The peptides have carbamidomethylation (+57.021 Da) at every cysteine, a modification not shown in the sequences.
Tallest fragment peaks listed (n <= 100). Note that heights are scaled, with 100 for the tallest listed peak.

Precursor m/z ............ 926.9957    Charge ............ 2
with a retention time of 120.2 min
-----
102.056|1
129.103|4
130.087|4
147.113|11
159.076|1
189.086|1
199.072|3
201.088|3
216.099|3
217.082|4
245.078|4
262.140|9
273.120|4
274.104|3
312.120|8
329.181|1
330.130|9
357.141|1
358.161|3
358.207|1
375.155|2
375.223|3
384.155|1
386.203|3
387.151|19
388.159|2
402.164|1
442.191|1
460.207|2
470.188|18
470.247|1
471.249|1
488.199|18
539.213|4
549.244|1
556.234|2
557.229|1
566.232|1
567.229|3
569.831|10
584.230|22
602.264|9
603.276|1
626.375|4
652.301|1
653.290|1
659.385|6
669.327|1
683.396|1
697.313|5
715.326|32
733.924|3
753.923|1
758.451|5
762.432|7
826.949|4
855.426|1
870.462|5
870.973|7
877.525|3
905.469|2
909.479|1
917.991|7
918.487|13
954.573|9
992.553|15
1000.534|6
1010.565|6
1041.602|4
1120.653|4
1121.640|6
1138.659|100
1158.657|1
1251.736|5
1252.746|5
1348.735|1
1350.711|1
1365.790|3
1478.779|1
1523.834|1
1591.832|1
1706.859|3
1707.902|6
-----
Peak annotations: 102.06 is imm. E, 129.10 is y1-H2O, 130.09 is y1-NH3, 147.11 is y1, 159.08 is GT internal, 189.09 is SE-CO internal, 199.07 is SE-H2O internal, 201.09 is b2, 216.10 is TN internal, 217.08 is SE internal, 262.14 is y2, 273.12 is GTN internal, 274.10 is SEG internal, 312.12 is b3-H2O, 329.18 is TNI internal, 330.13 is b3, 375.22 is y3, 386.20 is GTNI internal, 387.15 is b4, 402.16 is EGTN internal, 460.21 is a5, 470.19 is b5-H2O, 488.20 is b5, 569.83 is y10²⁺, 584.23 is b6-H2O, 626.38 is y11²⁺, 659.39 is y5, 683.40 is y12²⁺, 697.31 is b7-H2O, 715.33 is b7, 733.92 is y13²⁺, 753.92 is y14-NH3²⁺, 758.45 is y6, 762.43 is y14²⁺, 826.95 is y15²⁺, 870.46 is y16²⁺, 917.99 is parent-H2O²⁺, 918.49 is parent-NH3²⁺, 954.57 is y8, 1041.60 is y9, 1120.65 is y10-H2O, 1121.64 is y10-NH3, 1138.66 is y10, 1251.74 is y11, 1252.75 is y11 isotope, 1350.71 is b13, 1365.79 is y12, 1478.78 is b14, 1523.83 is y14, 1591.83 is b15, 1706.86 is b16
Proposed sequence: [Acetyl]-ASEGTNIPSPVVRQIDK 0.99
Modified residues: acetylation on the N-terminus
Chemical formula: C79H133N23O28
Precursor error: +4.2 ppm
Matched intensity: 81%
Backbone bonds with an ion: 15 of 16
Protein match: Tripartite motif-containing protein 2 (TRIM2, Q9C040)
Species: Homo sapiens

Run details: In terms of species, the sample is from Homo sapiens. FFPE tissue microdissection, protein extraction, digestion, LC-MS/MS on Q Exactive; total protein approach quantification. Experimental condition: material: colorectal tissue, microdissected cells (FFPE); clinical group: adenoma. Enzymatic digestion was performed using trypsin. The fragments were produced by HCD.